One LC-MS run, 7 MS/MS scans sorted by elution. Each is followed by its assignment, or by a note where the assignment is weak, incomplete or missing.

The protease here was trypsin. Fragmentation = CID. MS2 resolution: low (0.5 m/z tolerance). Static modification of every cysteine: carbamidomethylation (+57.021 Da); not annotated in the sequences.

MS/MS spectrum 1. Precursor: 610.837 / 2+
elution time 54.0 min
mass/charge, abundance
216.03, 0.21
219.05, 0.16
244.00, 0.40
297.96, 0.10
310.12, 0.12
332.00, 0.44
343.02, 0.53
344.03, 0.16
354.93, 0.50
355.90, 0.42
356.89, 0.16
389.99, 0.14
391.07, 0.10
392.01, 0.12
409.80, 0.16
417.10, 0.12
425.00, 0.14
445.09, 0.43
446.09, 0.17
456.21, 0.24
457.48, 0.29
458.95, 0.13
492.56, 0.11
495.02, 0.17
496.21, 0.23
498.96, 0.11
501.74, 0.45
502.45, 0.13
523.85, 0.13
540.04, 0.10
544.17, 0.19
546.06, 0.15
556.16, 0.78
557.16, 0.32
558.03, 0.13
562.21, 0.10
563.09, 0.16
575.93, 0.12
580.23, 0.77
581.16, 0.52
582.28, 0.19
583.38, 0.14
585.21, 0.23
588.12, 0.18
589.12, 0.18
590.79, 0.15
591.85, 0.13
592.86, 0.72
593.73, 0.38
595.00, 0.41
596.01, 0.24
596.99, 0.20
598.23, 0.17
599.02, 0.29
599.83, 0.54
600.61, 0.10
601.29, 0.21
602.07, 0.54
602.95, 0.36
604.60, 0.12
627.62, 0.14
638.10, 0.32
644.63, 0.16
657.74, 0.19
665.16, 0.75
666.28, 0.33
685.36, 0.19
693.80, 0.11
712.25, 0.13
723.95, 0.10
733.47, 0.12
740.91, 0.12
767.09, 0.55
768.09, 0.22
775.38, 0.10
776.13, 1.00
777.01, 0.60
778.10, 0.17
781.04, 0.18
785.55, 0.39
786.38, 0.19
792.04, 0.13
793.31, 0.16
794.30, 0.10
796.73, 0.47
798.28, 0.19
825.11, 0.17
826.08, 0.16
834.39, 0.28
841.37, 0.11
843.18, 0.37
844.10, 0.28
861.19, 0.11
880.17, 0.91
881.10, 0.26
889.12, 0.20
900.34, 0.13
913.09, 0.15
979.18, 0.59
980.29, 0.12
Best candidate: not identified

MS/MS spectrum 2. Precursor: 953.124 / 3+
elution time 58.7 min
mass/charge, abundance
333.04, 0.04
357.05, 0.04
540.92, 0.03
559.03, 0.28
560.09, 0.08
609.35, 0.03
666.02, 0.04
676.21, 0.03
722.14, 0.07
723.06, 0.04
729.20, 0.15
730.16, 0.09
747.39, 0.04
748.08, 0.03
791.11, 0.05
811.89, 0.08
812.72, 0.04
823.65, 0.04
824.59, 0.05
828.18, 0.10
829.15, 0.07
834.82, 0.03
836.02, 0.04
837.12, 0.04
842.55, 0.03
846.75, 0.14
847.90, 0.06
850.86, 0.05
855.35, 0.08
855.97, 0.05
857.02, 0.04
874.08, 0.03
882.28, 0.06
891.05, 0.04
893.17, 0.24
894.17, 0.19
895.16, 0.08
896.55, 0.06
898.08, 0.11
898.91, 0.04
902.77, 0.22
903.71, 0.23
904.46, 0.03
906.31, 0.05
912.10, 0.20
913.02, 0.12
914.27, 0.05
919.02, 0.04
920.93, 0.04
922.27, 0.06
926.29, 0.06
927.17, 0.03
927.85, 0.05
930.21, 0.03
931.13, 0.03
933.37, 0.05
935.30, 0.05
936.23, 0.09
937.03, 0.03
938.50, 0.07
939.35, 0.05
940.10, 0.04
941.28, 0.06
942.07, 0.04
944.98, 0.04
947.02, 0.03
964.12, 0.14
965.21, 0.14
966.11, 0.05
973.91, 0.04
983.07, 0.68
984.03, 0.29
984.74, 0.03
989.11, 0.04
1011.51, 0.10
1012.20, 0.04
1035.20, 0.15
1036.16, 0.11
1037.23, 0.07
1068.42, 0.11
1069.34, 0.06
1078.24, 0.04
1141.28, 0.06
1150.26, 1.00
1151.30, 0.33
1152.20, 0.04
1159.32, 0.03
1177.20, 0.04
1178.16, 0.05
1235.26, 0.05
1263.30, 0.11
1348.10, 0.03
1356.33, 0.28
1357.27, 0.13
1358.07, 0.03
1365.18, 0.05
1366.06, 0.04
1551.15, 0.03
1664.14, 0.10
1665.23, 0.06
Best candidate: VGGLNHSHATQDLYESIAAGNYPEWK
Conf.: high, 99%
PTMs: none; Elemental formula: C127H185N35O41; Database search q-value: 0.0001
Peak assignments: 559.03 y4 | 722.14 y5 | 723.06 y5 isotope | 846.75 b16-NH3^2 or b16-H2O^2 | 855.35 b16^2 | 893.17 y7 | 902.77 b17-H2O^2 | 912.10 b17^2 | 964.12 y8 | 983.07 b19^2 | 1011.51 b20^2 | 1035.20 y9 | 1036.16 y9 isotope | 1068.42 b21^2 | 1150.26 b22^2 | 1235.26 y11 | 1263.30 b24^2 | 1356.33 b25^2

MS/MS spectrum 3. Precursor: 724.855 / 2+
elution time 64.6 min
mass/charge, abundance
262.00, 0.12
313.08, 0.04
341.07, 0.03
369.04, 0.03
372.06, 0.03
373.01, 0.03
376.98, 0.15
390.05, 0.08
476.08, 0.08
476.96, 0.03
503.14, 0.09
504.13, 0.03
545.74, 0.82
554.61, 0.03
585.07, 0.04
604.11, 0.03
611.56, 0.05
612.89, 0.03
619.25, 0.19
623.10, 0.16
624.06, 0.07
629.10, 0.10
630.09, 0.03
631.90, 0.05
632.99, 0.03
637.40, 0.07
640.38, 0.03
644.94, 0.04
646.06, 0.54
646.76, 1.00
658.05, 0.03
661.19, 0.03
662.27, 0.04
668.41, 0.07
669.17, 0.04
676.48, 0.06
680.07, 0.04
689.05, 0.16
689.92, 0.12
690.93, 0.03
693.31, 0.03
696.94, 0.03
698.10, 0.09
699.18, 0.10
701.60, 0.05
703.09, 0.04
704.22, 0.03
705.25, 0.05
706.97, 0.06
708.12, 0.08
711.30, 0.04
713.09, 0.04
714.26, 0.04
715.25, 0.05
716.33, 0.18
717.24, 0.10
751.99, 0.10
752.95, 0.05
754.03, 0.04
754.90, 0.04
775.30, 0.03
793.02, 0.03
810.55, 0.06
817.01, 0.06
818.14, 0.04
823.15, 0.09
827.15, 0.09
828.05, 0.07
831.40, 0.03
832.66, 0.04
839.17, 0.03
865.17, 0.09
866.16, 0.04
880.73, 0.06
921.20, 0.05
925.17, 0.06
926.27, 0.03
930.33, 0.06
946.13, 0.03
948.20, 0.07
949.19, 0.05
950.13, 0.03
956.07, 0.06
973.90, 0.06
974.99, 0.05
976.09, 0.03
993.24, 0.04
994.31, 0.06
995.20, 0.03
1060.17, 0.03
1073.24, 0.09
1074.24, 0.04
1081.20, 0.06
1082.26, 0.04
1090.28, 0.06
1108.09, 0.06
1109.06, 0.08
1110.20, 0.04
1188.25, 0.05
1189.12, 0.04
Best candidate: LGGLCMQWLQDK
Conf.: medium, 65%
Lower-ranked matches: something else, very low, 35%
Peak assignments: 262.00 y2 | 313.08 a4 | 341.07 b4 | 372.06 y3-H2O | 390.05 y3 | 503.14 y4 | 504.13 y4 isotope | 545.74 y8-H2O^2 | 689.05 y5 | 930.33 y7-H2O

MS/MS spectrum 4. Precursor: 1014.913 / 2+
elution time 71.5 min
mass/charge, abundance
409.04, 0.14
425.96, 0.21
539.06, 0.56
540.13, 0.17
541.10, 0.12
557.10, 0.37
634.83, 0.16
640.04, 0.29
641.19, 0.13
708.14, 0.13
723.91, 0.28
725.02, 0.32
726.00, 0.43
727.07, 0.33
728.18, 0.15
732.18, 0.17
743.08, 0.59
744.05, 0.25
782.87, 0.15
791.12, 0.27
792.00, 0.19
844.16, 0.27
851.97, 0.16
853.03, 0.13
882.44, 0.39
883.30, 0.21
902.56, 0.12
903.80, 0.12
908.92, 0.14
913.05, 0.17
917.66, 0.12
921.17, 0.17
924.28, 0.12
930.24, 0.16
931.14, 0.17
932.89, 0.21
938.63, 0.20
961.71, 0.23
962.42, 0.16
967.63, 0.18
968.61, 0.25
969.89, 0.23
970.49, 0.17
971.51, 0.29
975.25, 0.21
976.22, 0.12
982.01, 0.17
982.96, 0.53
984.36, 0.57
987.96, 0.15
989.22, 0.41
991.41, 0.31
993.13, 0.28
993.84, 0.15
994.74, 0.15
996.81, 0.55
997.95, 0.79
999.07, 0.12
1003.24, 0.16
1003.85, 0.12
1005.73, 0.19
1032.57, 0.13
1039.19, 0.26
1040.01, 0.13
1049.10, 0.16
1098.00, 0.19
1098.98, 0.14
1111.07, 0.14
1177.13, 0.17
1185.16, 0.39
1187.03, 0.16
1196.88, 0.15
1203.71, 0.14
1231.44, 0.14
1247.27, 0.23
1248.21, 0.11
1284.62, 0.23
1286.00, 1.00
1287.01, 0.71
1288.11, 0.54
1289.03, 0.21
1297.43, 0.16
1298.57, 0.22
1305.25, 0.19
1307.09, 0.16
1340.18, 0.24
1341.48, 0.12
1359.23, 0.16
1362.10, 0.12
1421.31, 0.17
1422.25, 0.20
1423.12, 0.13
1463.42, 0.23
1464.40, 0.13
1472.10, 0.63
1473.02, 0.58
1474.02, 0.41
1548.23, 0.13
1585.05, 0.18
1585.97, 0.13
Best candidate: DNLTLWTSDMQDQM[+15.9949]DEA
Conf.: medium, 70%
Lower-ranked matches: DNLTLWTSDM[+15.9949]QDQMDEA, very low, 30%
Positional isomers that this scan does not fully resolve.
Peak assignments (best match): 425.96 b4-H2O | 539.06 b5-H2O | 557.10 b5 | 723.91 y6 | 725.02 b6-H2O | 726.00 b6-NH3 | 743.08 b6 | 744.05 b6 isotope | 844.16 b7 | 851.97 y7 | 931.14 b8 | 982.96 y8 | 1005.73 precursor-H2O^2 | 1098.00 y9 | 1098.98 y9 isotope | 1177.13 b10 | 1185.16 y10 | 1286.00 y11 | 1287.01 y11 isotope | 1305.25 b11 | 1472.10 y12 | 1473.02 y12 isotope | 1548.23 b13

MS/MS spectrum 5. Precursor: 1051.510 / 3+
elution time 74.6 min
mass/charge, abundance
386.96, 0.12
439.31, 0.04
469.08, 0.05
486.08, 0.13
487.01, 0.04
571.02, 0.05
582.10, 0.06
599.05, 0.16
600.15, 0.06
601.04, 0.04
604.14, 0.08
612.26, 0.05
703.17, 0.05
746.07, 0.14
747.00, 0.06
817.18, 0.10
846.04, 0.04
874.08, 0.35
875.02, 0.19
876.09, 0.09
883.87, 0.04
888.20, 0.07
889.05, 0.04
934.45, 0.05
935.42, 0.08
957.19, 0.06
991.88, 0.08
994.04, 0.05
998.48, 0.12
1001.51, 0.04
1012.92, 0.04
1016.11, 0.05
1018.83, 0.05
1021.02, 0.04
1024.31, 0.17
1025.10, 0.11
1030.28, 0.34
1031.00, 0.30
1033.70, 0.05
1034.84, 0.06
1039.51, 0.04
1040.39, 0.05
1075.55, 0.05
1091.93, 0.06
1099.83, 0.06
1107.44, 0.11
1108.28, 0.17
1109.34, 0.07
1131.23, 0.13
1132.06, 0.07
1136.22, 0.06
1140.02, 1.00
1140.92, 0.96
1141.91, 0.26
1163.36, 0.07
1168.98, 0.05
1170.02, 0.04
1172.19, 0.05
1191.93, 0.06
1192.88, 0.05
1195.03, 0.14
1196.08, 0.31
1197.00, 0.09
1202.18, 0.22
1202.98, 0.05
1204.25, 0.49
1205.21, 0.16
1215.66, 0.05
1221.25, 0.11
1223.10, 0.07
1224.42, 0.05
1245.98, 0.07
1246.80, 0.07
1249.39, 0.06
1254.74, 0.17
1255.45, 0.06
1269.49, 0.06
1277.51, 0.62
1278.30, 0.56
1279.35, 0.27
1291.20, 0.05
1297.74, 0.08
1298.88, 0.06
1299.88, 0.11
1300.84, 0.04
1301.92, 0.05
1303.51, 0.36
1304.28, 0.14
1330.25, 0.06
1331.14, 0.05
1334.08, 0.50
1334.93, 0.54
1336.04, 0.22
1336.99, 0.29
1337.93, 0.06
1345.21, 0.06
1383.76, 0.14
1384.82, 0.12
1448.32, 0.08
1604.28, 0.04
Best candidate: CPEVLFQPSIIGM[+15.9949]EAAGIHETTYNSIMK
Conf.: medium, 80%
Lower-ranked matches: CPEVLFQPSLIGMEAAGIHETTYNSIM[+15.9949]K, very low, 15%; CPEVLFQPSIIGMEAAGIHETTYNSIM[+15.9949]K, very low, 5%
Peak assignments (best match): 386.96 b3 | 486.08 b4 | 487.01 b4 isotope | 599.05 b5 | 600.15 b5 isotope | 746.07 b6 | 747.00 b6 isotope | 874.08 b7 | 875.02 b7 isotope | 957.19 y8 | 1030.28 a9 | 1140.02 y21^2 | 1195.03 y22-H2O^2 | 1204.25 y22^2 | 1277.51 y23^2 | 1334.08 y24^2 | 1383.76 y25^2

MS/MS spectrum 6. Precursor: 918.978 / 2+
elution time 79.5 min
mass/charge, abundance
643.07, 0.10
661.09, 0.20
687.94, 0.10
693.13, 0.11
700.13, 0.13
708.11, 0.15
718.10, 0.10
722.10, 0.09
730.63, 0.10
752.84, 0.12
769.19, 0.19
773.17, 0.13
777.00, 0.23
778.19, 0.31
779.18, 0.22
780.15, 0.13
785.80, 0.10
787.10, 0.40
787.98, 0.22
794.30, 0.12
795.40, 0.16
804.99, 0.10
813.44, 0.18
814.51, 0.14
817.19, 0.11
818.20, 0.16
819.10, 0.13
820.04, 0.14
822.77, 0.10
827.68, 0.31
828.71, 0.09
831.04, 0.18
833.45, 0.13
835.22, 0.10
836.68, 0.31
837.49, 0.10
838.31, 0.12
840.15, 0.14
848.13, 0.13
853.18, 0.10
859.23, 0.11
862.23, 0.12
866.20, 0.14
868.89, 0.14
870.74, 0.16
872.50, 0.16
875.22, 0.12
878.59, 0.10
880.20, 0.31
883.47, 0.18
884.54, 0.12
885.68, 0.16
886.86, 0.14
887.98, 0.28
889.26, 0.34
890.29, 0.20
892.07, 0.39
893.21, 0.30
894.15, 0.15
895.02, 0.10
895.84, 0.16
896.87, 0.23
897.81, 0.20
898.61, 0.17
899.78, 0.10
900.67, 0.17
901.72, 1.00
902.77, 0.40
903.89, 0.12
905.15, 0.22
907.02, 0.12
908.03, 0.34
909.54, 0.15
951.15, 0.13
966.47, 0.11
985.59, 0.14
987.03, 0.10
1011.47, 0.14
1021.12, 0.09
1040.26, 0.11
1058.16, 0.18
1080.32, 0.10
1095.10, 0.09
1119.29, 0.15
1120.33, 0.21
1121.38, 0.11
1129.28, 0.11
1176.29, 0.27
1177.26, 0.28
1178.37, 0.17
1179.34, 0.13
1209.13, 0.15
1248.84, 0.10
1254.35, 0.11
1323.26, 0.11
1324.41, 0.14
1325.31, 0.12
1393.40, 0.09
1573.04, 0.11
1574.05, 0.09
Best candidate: AAAATQFGPGWAWLVYK
Conf.: low, 45%
Lower-ranked matches: something else, low, 55%
Peak assignments: 643.07 b7-H2O | 661.09 b7 | 700.13 b8-H2O | 708.11 y5 | 718.10 b8 | 1040.26 b11-H2O | 1058.16 b11 | 1119.29 y9 | 1129.28 b12 | 1176.29 y10

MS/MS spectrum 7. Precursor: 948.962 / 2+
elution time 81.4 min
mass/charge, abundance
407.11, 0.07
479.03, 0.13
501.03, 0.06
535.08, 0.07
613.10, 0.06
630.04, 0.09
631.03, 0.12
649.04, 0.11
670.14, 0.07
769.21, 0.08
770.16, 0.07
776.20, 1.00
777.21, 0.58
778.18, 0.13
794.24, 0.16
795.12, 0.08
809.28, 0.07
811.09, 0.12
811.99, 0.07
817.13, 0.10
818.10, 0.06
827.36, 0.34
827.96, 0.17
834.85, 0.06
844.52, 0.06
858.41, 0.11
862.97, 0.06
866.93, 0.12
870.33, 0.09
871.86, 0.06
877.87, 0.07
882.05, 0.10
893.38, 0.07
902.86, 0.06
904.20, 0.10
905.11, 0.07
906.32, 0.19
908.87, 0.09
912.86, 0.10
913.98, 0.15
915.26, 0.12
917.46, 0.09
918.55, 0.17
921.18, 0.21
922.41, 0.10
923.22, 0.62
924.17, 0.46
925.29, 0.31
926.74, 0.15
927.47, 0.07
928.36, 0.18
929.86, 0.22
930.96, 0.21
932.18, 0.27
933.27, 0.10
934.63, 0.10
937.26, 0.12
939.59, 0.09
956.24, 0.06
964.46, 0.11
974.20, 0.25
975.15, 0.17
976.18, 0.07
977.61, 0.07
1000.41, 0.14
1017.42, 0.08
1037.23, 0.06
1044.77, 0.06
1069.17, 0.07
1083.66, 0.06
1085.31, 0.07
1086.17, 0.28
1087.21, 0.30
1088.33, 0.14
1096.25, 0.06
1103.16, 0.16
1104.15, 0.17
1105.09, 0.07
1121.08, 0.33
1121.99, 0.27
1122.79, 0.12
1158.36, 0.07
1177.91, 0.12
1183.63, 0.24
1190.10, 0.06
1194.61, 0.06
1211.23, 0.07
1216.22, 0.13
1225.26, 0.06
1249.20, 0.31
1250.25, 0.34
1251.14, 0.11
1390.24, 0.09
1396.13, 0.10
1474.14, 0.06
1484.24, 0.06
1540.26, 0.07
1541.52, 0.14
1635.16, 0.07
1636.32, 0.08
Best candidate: DQIGSFYYFPSLGFQK
Conf.: fairly high, 95%
PTMs: none; Elemental formula: C92H125N19O25; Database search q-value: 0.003
Peak assignments: 479.03 y4 | 501.03 b5 | 630.04 b6-H2O | 631.03 b6-NH3 | 776.20 y7 | 777.21 y7 isotope | 794.24 b7-NH3 | 795.12 b7-NH3 isotope | 811.09 b7 | 811.99 b7 isotope | 827.36 y14^2 | 906.32 y8-NH3 | 923.22 y8 | 924.17 y8 isotope | 939.59 precursor-H2O^2 | 956.24 b8-H2O | 974.20 b8 | 975.15 b8 isotope | 1086.17 y9 | 1103.16 b9-H2O | 1104.15 b9-NH3 | 1105.09 b9-NH3 isotope | 1121.08 b9 | 1121.99 b9 isotope | 1249.20 y10